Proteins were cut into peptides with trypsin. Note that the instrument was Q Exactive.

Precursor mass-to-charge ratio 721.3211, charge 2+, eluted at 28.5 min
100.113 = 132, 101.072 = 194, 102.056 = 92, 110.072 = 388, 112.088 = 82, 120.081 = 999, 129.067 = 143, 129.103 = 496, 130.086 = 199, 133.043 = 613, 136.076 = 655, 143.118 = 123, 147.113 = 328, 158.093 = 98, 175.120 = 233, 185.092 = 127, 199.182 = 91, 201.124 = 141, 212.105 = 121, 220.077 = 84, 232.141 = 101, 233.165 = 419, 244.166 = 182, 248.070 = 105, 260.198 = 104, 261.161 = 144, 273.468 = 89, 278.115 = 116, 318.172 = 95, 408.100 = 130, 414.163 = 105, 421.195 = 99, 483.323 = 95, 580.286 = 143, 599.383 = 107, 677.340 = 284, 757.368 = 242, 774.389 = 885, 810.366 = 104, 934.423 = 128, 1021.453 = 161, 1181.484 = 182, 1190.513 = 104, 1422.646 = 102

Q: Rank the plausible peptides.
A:
#1 FLC[+57.0215]SC[+57.0215]PPGYQGR | secure

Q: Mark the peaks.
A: 101.072 (imm. Q); 112.088 (imm. R-NH3); 120.081 (imm. F); 133.043 (imm. C(cam)); 136.076 (imm. Y); 158.093 (y1-NH3); 175.120 (y1); 220.077 (internal C[+57.0215]S-CO); 232.141 (y2); 233.165 (a2); 248.070 (internal C[+57.0215]S); 261.161 (b2); 408.100 (internal C[+57.0215]SC[+57.0215]); 421.195 (b3); 580.286 (y5); 677.340 (y6); 757.368 (y7-NH3); 774.389 (y7); 934.423 (y8); 1021.453 (y9); 1181.484 (y10)